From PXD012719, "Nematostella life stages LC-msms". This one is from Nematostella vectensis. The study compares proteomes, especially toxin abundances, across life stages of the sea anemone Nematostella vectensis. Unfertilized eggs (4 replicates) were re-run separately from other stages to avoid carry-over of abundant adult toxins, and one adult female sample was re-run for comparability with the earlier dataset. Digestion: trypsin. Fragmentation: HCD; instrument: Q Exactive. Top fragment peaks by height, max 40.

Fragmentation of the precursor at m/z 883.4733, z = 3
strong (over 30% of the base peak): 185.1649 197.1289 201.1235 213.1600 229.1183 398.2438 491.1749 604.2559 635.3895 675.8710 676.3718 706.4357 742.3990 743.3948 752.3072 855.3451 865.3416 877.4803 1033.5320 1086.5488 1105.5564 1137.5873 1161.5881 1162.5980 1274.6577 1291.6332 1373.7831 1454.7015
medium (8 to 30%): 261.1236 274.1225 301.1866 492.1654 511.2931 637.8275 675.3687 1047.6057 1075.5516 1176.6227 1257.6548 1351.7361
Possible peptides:
1. KPVINAGDGVGEHPTQALLDVFTIR isolated at M+1 (0.55)
2. none of these (0.45)
Peak annotations: y_5 = 635.3895 | b_13^2+ = 637.8275 | prec-17^3+ = 877.4803 | y_9 = 1047.6057 | y_21^2+ = 1105.5564 | b_12 = 1137.5873 | b_13 = 1274.6577 | y_12 = 1373.7831